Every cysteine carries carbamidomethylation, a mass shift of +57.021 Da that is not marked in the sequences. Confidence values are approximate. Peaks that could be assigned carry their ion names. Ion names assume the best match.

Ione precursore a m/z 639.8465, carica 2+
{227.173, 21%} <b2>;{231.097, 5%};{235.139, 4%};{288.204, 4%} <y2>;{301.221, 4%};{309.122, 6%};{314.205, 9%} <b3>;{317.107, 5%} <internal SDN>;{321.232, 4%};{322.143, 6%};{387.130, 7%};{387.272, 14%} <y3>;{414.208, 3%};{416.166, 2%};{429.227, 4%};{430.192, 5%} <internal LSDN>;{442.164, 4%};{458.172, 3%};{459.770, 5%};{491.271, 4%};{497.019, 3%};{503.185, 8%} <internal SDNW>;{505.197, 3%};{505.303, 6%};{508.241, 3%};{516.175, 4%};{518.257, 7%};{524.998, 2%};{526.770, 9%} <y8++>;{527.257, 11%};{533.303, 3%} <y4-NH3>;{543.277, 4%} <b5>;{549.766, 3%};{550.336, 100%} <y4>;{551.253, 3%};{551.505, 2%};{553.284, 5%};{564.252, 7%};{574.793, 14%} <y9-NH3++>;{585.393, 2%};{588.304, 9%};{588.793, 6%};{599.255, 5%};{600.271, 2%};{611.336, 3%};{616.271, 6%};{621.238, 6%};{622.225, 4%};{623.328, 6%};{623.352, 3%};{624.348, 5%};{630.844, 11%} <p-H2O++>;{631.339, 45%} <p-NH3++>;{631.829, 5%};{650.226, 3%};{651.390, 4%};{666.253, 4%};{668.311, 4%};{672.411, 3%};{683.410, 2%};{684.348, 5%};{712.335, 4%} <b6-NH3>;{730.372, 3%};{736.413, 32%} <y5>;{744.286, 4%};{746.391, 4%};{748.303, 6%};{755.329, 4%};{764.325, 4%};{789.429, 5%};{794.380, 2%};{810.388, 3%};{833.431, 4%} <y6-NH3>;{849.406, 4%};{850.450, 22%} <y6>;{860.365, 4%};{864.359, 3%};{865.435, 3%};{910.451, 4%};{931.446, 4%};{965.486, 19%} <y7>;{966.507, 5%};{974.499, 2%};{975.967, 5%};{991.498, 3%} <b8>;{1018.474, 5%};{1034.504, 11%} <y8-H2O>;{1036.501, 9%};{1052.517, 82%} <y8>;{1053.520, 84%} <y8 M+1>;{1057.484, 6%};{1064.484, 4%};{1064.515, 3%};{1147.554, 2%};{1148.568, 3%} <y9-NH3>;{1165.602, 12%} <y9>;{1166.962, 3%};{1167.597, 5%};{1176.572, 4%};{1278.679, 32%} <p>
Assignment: LLSDNWYVLR
Reliability: high
Runners-up: -
Molecular formula: C60H91N15O16
Precursor error: +1.3 ppm
Share of listed intensity explained: 64%
Bond coverage: 8 of 9
Protein: GDP-mannose pyrophosphatase (CCNA_03645, A0A0H3CFI3)
Measured neutral mass: 1277.678 Da
Order taken from the database: L9-R10

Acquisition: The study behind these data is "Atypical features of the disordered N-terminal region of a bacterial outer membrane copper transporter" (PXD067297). Sample from Caulobacter vibrioides NA1000. Experimental condition: strain: NA1000; medium: PYE. Digestion: trypsin. Instrument = timsTOF Pro.